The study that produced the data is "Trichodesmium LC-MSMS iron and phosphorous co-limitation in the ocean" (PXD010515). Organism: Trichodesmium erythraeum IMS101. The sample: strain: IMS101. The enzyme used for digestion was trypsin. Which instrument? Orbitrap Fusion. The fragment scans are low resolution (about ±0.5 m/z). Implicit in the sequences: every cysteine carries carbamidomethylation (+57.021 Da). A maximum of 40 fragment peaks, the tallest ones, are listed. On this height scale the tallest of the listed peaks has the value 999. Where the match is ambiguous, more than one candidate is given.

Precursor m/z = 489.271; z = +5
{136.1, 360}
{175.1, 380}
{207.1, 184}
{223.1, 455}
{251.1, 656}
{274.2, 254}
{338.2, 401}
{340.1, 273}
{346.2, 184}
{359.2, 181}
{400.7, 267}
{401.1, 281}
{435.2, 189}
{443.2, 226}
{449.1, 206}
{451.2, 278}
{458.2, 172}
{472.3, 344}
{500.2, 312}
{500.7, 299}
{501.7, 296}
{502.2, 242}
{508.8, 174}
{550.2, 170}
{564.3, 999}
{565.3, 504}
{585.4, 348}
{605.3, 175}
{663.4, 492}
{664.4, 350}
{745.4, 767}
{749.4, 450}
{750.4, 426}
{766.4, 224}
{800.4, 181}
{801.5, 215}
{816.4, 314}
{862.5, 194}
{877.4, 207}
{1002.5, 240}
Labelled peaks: {"175.1": "y1 +R", "338.2": "y2 +Y", "451.2": "y3 +I", "564.3": "y4 +L", "663.4": "y5 +V", "800.4": "y6 +H", "400.7": "y6^2", "458.2": "y7^2 +D", "1002.5": "y8 +S", "502.2": "y8^2", "251.1": "b2 +HL", "500.2": "b9^2", "346.2": "b3-H2O", "223.1": "a2", "443.2": "b8^2 or b12^3", "136.1": "imm Y"}
Sequence: HLLGRPPLDQAEISDHVLIYR
Confidence in the match: 99%
Elemental formula: C110H176N32O31
Monoisotopic mass: 2441.3179 Da
Intensity explained: 45%
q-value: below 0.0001
Species: Trichodesmium erythraeum
Neutral mass: 2441.319 Da
Residues the ladder does not order: H1-L2, L3-D9, Q10-I13